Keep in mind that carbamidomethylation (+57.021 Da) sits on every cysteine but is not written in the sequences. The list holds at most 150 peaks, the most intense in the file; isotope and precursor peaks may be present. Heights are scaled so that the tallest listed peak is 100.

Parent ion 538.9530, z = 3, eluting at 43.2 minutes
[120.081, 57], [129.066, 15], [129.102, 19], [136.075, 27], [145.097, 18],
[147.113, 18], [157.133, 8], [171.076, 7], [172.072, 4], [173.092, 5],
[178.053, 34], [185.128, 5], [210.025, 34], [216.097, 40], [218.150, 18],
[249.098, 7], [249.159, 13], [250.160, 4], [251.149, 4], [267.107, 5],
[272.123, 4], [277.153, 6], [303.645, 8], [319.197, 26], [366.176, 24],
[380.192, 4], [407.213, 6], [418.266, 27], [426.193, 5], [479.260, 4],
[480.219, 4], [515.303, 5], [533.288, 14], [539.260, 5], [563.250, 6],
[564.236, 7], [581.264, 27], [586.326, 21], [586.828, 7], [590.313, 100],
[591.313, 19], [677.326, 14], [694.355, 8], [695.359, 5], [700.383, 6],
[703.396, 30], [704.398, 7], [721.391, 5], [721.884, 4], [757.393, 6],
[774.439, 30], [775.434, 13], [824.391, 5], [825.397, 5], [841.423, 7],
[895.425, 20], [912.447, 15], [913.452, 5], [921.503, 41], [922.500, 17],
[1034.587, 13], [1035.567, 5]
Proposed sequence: TNVEHIFAIGDVTAK
Confidence: very high, 99%
Modified residues: none; Theoretical neutral mass: 1613.8413 Da; Precursor error: -2.6 ppm; Share of listed intensity explained: 79%; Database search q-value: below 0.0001; From protein: Dihydrolipoyl dehydrogenase (RAM_35575, A0A9R0P3G0); Measured neutral mass: 1613.837 Da; Residues whose order the peaks leave open: T1-N2, V3-E4
Fragment annotation: 590.313 y(6), 120.081 imm(F), 921.503 y(9), 216.097 b(2), 703.396 y(7), 774.439 y(8), 581.264 b(5), 418.266 y(4), 319.197 y(3), 366.176 int(VEH), 586.326 y(11)^2, 895.425 b(8)-NH3, 129.102 y(1)-H2O, 591.313 y(6)+i, 218.150 y(2), 147.113 y(1), 145.097 int(TA-CO), 922.500 y(9)+i, 912.447 b(8), 533.288 y(5), 677.326 b(6)-NH3, 1034.587 y(10), 157.133 int(AI-CO), 694.355 b(6), 564.236 b(5)-NH3, 586.828 y(11)^2+i, 841.423 b(7), 249.098 int(EH-H2O), 704.398 y(7)+i, 563.250 b(5)-H2O, 700.383 y(13)^2, 267.107 int(EH), 695.359 b(6)+i, 824.391 b(7)-NH3, 825.397 b(7)-NH3+i, 913.452 b(8)+i, 426.193 b(4)-H2O, 185.128 int(AI), 173.092 int(TA), 380.192 int(EHI), 480.219 int(NVEH), 251.149 int(HI), 272.123 int(GDV), 479.260 int(VEHI)

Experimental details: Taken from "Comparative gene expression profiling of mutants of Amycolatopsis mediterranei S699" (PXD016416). The origin of the sample is Amycolatopsis mediterranei S699. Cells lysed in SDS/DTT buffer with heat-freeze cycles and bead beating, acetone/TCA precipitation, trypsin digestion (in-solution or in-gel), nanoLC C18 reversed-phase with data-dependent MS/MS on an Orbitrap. Conditions of this sample: material: cells. The peptides come from proteins digested with trypsin. Data were collected on Q Exactive.